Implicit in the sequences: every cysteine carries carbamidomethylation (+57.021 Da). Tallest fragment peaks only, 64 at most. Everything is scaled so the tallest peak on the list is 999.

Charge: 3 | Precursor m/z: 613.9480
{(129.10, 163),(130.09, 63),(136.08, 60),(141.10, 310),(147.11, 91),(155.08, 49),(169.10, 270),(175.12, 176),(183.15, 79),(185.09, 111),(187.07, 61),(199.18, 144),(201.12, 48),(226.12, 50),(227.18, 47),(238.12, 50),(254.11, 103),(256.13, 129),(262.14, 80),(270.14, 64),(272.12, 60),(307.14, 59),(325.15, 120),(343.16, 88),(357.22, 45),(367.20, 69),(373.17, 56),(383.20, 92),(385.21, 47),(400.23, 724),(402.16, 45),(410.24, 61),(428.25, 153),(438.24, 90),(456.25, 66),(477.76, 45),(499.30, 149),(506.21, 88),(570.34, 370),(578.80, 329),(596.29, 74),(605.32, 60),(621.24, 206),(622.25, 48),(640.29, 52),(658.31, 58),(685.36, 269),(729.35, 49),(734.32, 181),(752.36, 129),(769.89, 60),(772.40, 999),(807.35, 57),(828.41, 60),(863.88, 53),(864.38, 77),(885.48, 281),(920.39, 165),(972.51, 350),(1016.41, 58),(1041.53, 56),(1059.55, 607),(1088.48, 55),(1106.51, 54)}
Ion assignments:
* 129.10 = y1-H2O
* 130.09 = y1-NH3
* 147.11 = y1
* 199.18 = a2
* 227.18 = b2
* 262.14 = y2
* 373.17 = y3-H2O
* 506.21 = y4
* 621.24 = y5
* 734.32 = y6
* 752.36 = b7
* 863.88 = y16^2
* 864.38 = y16^2+i
* 920.39 = y8
* 1088.48 = y10
* 1106.51 = b11
First choice: ILEDHGSPAGEIDDEDK 0.99
Error: +2.8 ppm
Intensity explained: 18%
Backbone bonds with an ion: 9 of 16
Protein: Pericentriolar material 1 protein (PCM1, Q15154)
Protein positions: 1724-1740
Species: Homo sapiens
Neutral mass: 1838.822 Da
Order not shown by the fragments: E3-S7, P8-A9, G10-E11, D14-E15
Probably co-isolated: APSSLSDAVPQR (2+), giving b2 169.10, y1 175.12, b3 256.13, b4 343.16, y3 400.23, b5 456.25, y4 499.30, y5 570.34, b7 658.31, y6 685.36, b8 729.35, y7 772.40, b9 828.41, y8 885.48, y9 972.51, y10 1059.55

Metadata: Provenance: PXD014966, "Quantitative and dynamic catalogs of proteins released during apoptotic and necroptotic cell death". The analysed material came from Homo sapiens. The sample: time: 7 h; method: label-free. Protease used: trypsin. Fragmented using HCD.